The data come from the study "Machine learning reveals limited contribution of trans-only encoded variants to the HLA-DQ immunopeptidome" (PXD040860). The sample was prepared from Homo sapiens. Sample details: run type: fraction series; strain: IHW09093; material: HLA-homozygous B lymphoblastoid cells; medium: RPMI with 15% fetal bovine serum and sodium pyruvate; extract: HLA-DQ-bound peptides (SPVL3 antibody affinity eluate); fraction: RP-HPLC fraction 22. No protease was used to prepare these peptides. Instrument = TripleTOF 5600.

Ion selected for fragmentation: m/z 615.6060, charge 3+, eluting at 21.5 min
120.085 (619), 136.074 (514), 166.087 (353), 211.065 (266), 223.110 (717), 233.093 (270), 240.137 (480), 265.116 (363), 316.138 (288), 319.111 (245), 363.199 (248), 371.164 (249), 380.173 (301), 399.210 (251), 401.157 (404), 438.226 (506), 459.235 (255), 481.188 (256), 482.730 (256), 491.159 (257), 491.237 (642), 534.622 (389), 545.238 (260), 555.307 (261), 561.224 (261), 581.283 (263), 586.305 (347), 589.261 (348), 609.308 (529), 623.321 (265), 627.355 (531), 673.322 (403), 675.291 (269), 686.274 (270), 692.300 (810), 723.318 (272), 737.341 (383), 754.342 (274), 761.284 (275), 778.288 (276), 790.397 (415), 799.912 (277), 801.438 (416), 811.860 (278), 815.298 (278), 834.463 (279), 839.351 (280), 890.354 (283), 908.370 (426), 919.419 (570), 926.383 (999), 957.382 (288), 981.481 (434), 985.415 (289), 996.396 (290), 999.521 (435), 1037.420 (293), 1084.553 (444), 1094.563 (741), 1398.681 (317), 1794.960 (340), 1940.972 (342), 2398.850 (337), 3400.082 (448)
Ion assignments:
166.087,y1
223.110,y2
839.351,y7
926.383,y8
399.210,b4
627.355,b6
790.397,b7
919.419,b8
754.342,b13(2+)
811.860,b14(2+)
692.300,y6-H2O
908.370,y8-H2O
1037.420,y9-H2O
609.308,b6-H2O
623.321,b11-H2O(2+)
136.074,Y immonium
Hits:
- TPISEVYESEKDEDGF, probability 99%
Calculated monoisotopic mass: 1843.8000 Da | Precursor error: -2.1 ppm | Matched intensity: 31% | Bonds covered: 8 of 15 | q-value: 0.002 | Measured neutral mass: 1843.796 Da | Residues the ladder does not order: T1-S4, E5-V6, E10-E13